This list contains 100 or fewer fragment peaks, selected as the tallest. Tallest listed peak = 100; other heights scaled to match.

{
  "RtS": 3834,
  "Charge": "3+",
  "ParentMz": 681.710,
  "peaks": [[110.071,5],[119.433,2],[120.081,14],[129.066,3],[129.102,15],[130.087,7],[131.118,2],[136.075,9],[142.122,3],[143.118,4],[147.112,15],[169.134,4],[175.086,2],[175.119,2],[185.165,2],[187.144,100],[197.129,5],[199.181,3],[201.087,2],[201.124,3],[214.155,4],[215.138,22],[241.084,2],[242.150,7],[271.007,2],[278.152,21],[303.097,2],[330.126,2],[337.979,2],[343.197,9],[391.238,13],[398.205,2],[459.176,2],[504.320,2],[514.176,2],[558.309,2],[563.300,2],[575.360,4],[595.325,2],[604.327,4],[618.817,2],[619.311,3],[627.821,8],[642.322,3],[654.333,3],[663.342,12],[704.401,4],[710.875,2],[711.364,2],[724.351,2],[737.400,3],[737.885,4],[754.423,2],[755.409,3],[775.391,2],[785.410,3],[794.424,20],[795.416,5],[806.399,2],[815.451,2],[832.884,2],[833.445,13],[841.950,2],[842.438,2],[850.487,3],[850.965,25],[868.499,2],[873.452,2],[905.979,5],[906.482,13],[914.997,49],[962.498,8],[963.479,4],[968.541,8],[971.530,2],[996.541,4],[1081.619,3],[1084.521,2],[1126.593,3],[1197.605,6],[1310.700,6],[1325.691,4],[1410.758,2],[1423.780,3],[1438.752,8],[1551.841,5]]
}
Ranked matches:
1. TLQILRENLEEEAIIMK (secure)
Modified residues: none | Molecular formula: C89H155N23O29S | Calculated mass: 2042.1082 Da | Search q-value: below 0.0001 | Source protein: NADH dehydrogenase [ubiquinone] 1 alpha subcomplex subunit 13 (Ndufa13, Q9ERS2) | Protein positions: 83-99 | Taxon: Mus musculus | Residues the ladder does not order: R6-N8
Assigned peaks: y1 = 147.112, y2 = 278.152, y3 = 391.238, y4 = 504.320, y5 = 575.360, y6 = 704.401, y7 = 833.445, y8 = 962.498, y12(2+) = 737.885, y13(2+) = 794.424, y14(2+) = 850.965, y15(2+) = 914.997, y16(2+) = 971.530, b2 = 215.138, b3 = 343.197, b8 = 968.541, b9 = 1081.619, y1-H2O = 129.102, y1-NH3 = 130.087, y13-H2O(2+) = 785.410, y14-H2O(2+) = 841.950, y14-NH3(2+) = 842.438, y15-H2O(2+) = 905.979, y15-NH3(2+) = 906.482, b2-H2O = 197.129, a2 = 187.144, internal-EA = 201.087, internal-LQ-CO = 214.155, internal-LQ = 242.150, internal-EEA = 330.126

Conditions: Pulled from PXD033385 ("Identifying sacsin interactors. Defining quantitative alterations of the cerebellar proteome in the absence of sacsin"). Species listed for the study: Homo sapiens and Mus musculus. Conditions of this sample: strain: C57BL/6; material: cerebellum; genotype: Sacs knockout; extract: whole tissue lysate (8 M urea); method: Orbitrap Exploris 480. The peptides come from proteins digested with trypsin. MS2 fragmentation method: HCD.